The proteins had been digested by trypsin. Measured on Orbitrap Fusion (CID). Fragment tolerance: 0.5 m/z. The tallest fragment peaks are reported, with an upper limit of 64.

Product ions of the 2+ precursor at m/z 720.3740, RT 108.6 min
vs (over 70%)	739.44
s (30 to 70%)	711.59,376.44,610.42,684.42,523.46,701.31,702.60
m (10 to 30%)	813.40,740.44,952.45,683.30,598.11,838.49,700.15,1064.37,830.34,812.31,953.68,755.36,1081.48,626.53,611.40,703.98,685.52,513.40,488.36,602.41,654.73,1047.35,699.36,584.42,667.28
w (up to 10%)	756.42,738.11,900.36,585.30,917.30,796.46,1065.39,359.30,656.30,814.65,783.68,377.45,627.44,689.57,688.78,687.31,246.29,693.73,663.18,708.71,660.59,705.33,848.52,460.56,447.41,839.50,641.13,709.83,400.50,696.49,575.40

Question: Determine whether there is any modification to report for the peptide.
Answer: Yes, modified as follows: a TMT 6/10/11-plex tag on K10.

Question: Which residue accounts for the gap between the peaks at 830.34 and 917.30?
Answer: Observed 86.96, residue mass 87.03, matched to serine (S).

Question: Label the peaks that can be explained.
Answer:
- 376.44: y1
- 523.46: y2
- 610.42: y3
- 739.44: y4
- 838.49: y5
- 952.45: y6
- 1081.48: y7
- 598.11: y8(2+)
- 246.29: b2
- 488.36: b4
- 602.41: b5
- 701.31: b6
- 830.34: b7
- 917.30: b8
- 1064.37: b9
- 683.30: b6-H2O
- 812.31: b7-H2O
- 813.40: b7-NH3
- 900.36: b8-NH3
- 1047.35: b9-NH3
- 359.30: b3 or y1-NH3
- 711.59: prec-H2O(2+)
- 377.45: y1 13C
- 611.40: y3 13C
- 740.44: y4 13C
- 839.50: y5 13C
- 1065.39: b9 13C

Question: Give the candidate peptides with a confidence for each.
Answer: MNLENVESFK(tmt) - very high, 99%

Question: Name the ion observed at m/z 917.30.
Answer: m/z 917.30 is labelled b8, which refers to the first 8 residues (MNLENVES), charge 1+.

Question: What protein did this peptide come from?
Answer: TGF-beta receptor type-2 (Tgfbr2, Q62312), residues 434 to 443.

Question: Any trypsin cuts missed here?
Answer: None present.

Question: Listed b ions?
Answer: b2, b4, b5, b6, b7, b8 and b9.